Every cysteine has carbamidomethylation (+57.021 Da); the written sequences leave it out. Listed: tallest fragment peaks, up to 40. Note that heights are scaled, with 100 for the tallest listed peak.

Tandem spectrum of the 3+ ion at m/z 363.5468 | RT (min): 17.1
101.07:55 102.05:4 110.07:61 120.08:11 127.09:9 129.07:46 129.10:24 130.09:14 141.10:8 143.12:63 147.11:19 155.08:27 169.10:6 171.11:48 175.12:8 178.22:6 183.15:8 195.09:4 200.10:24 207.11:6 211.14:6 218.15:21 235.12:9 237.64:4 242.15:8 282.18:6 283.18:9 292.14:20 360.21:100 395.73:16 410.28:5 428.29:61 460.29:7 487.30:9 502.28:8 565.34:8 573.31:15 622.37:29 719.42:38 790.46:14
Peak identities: y1 = 147.11, y2 = 218.15, y4 = 428.29, y5 = 565.34, y5^2+ = 283.18, y6 = 622.37, y7 = 719.42, y7^2+ = 360.21, y8 = 790.46, y8^2+ = 395.73, b2 = 129.07, b3 = 200.10, y1-H2O = 129.10, y1-NH3 = 130.09, y4-H2O = 410.28, a2 = 101.07, PG-CO internal = 127.09, AP-CO internal = 141.10, AV-CO internal = 143.12, PG internal = 155.08, AP internal = 169.10, AV internal = 171.11, PL-CO internal = 183.15, GH internal = 195.09, PL internal = 211.14, HP internal = 235.12, AAV internal = 242.15, PLA internal = 282.18, PGH internal = 292.14, PGHPL internal = 502.28, PGHPLA internal = 573.31, imm(H) = 110.07
Plausible peptides:
1) GAAVAPGHPLAK	0.99
Molecular formula: C49H81N15O13
Matched intensity: 93%
Cleavages seen: 9 of 11
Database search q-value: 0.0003
Specificity: one end was not made by the enzyme
Residues whose order the peaks leave open: G1-A2, P9-L10

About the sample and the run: Fragmentation was carried out by HCD, with Orbitrap Fusion ETD as the instrument. These are synthetic peptides, not a digest.